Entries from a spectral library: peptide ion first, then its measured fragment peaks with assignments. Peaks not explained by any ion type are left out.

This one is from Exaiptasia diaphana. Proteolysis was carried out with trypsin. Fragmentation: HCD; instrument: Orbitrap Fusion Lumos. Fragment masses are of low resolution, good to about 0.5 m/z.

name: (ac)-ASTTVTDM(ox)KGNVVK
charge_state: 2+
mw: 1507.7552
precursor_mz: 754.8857
peakList:
  - Mz: 129.1
    relInt: 47
    ion: "y1-H2O+"
  - Mz: 147.0
    relInt: 32
    ion: "y1+"
  - Mz: 183.0
    relInt: 12
    ion: "b2-H2O+"
  - Mz: 201.1
    relInt: 22
    ion: "b2+"
  - Mz: 246.2
    relInt: 24
    ion: "y2+"
  - Mz: 284.1
    relInt: 43
    ion: "b3-H2O+"
  - Mz: 302.1
    relInt: 15
    ion: "b3+"
  - Mz: 385.1
    relInt: 100
    ion: "b4-H2O+"
  - Mz: 386.1
    relInt: 16
    ion: "b4-H2O+ M+1"
  - Mz: 403.1
    relInt: 16
    ion: "b4+"
  - Mz: 484.1
    relInt: 34
    ion: "b5-H2O+"
  - Mz: 516.3
    relInt: 20
    ion: "y5+"
  - Mz: 553.8
    relInt: 18
    ion: "y10++"
  - Mz: 585.2
    relInt: 12
    ion: "b6-H2O+"
  - Mz: 604.3
    relInt: 24
    ion: "y11++"
  - Mz: 627.3
    relInt: 12
    ion: "y6-NH3+"
  - Mz: 644.3
    relInt: 14
    ion: "y6+"
  - Mz: 698.4
    relInt: 29
    ion: "y13++"
  - Mz: 791.4
    relInt: 16
    ion: "y7+"
  - Mz: 906.3
    relInt: 23
    ion: "y8+"
  - Mz: 1007.4
    relInt: 85
    ion: "y9+"
  - Mz: 1008.4
    relInt: 40
    ion: "y9+ M+1"
  - Mz: 1106.5
    relInt: 35
    ion: "y10+"
  - Mz: 1107.5
    relInt: 28
    ion: "y10+ M+1"
  - Mz: 1164.5
    relInt: 15
    ion: "b11+"
  - Mz: 1207.5
    relInt: 19
    ion: "y11+"
  - Mz: 1208.5
    relInt: 17
    ion: "y11+ M+1"
Est. probability: 0.99

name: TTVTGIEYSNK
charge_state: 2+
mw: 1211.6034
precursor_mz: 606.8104
peakList:
  - Mz: 136.1
    relInt: 31
    ion: "immonium Y"
  - Mz: 147.1
    relInt: 21
    ion: "y1+"
  - Mz: 175.1
    relInt: 53
    ion: "a2+"
  - Mz: 185.1
    relInt: 50
    ion: "b2-H2O+"
  - Mz: 203.1
    relInt: 42
    ion: "b2+"
  - Mz: 243.1
    relInt: 21
    ion: "y2-H2O+"
  - Mz: 261.1
    relInt: 14
    ion: "y2+"
  - Mz: 284.1
    relInt: 33
    ion: "b3-H2O+"
  - Mz: 348.2
    relInt: 20
    ion: "y3+"
  - Mz: 511.2
    relInt: 26
    ion: "y4+"
  - Mz: 640.2
    relInt: 26
    ion: "y5+"
  - Mz: 753.3
    relInt: 19
    ion: "y6+"
  - Mz: 810.3
    relInt: 61
    ion: "y7+"
  - Mz: 811.3
    relInt: 28
    ion: "y7+ M+1"
  - Mz: 911.3
    relInt: 100
    ion: "y8+"
  - Mz: 912.4
    relInt: 48
    ion: "y8+ M+1"
  - Mz: 1010.4
    relInt: 54
    ion: "y9+"
  - Mz: 1011.4
    relInt: 30
    ion: "y9+ M+1"
Est. probability: 0.99